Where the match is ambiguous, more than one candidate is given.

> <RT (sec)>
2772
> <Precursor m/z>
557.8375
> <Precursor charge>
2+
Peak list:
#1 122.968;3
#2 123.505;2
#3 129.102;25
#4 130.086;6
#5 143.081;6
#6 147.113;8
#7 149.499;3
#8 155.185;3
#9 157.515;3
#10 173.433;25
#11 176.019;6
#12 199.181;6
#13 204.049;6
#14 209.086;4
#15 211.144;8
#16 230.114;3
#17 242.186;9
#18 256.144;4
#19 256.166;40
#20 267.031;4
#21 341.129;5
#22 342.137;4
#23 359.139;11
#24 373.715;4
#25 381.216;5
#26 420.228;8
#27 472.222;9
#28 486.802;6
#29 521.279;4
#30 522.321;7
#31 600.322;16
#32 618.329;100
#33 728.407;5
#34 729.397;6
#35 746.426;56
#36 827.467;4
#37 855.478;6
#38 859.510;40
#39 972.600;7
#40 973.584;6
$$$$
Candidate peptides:
  AAIIKPTC(cam)IK, near certain
PTMs: carbamidomethylation on C8; Monoisotopic mass: 1113.6580 Da; Mass error: +2.2 ppm; Explained intensity: 79%; Cleavages seen: 9 of 9; From protein: X-linked retinitis pigmentosa GTPase regulator (Rpgr, Q9R0X5); Position in protein: 73-82; Precursor neutral mass: 1113.660 Da
Annotation:
ion	m/z
y1-H2O	129.10
y1-NH3	130.09
b2	143.08
y1	147.11
y2-H2O	242.19
b3	256.17
int(PTC(cam)-H2O)	341.13
int(PTC(cam))	359.14
y6 2+	373.72
y3	420.23
int(PTC(cam)I)	472.22
y8 2+	486.80
y4	521.28
y9 2+	522.32
y5-H2O	600.32
y5	618.33
y6-H2O	728.41
y6-NH3	729.40
y6	746.43
b8	855.48
y7	859.51
y8	972.60

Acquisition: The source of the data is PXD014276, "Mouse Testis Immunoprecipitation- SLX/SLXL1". The analysed material came from Mus musculus. The sample: material: testis lysate; treatment: SLX/SLXL1 antibody immunoprecipitation. Digestion protease: trypsin. Ions fragmented via HCD.